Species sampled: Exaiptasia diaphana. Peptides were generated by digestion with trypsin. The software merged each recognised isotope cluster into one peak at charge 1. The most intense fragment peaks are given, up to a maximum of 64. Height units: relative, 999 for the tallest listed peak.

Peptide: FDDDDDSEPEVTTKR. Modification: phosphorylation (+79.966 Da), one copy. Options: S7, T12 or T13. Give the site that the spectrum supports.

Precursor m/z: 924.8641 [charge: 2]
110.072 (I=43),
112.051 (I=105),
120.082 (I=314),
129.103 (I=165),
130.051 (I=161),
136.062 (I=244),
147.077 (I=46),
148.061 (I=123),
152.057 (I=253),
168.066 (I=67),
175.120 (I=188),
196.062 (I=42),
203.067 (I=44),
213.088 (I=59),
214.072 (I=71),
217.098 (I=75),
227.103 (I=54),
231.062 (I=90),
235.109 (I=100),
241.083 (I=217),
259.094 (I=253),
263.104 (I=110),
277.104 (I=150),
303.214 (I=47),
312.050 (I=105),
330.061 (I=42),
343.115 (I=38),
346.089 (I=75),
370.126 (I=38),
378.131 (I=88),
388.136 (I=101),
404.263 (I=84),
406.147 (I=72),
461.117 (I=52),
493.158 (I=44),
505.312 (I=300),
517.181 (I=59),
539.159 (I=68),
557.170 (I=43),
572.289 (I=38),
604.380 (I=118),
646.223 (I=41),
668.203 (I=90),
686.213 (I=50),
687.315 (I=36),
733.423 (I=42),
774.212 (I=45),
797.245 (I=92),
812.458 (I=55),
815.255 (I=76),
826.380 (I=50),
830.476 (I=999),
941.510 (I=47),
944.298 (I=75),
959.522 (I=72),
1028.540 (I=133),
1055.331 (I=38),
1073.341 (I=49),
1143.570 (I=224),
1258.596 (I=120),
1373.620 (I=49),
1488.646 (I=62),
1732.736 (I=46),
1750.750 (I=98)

The ions y4 at 505.312, y5 at 604.380 and y7 at 830.476 fit S7 and not T12. The fragment evidence, y4 at 505.312, y5 at 604.380 and y7 at 830.476, agrees with S7 but not with T13. S7 bears the modification, and the peptide is FDDDDDS[Phospho]EPEVTTKR.

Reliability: secure, 99%
Ions assigned:
ion	m/z
immonium F	120.082
y1	175.120
internal DD-CO	203.067
internal EP	227.103
internal DD	231.062
a2	235.109
b2	263.104
y2	303.214
internal DDD	346.089
b3	378.131
y3	404.263
internal DDDD	461.117
b4	493.158
y4	505.312
y10-H3PO4^2+	572.289
y5	604.380
y12-H3PO4^2+	687.315
y6	733.423
y7-H2O	812.458
y7	830.476
y8-H2O	941.510
y8	959.522
y9-H3PO4	1028.540
y10-H3PO4	1143.570
y11-H3PO4	1258.596
y12-H3PO4	1373.620
y13-H3PO4	1488.646